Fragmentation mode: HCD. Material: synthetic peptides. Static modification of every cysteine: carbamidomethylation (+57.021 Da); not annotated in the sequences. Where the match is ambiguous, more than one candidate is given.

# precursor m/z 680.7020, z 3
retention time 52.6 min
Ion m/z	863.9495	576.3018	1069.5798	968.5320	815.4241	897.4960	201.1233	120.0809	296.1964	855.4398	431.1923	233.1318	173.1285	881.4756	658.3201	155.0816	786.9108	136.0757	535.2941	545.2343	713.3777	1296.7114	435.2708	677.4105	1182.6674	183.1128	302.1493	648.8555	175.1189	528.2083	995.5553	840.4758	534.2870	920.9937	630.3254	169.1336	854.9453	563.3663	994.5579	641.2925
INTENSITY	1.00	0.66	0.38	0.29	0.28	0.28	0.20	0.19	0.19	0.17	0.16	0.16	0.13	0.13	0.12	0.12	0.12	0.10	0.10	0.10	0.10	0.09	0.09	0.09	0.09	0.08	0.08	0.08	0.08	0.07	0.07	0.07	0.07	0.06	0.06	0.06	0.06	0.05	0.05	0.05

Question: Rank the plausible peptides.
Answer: LSLPGFENLTAGYNKFLR [99%]

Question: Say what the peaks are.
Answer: 863.9495 (y15++); 576.3018 (y15+++); 1069.5798 (y9); 968.5320 (y8); 815.4241 (y14++); 897.4960 (y7); 201.1233 (b2); 120.0809 (immonium F); 296.1964 (b3-H2O); 855.4398 (y15-NH3++); 431.1923 (int. PGFE); 173.1285 (a2); 658.3201 (int. PGFENL); 155.0816 (int. PG); 786.9108 (y13++); 136.0757 (immonium Y); 535.2941 (y9++); 545.2343 (int. PGFEN); 713.3777 (y12++); 1296.7114 (y11); 435.2708 (y3); 677.4105 (y5); 1182.6674 (y10); 183.1128 (b2-H2O); 302.1493 (int. PGF); 648.8555 (y11++); 175.1189 (y1); 840.4758 (y6); 854.9453 (y15-H2O++); 563.3663 (y4)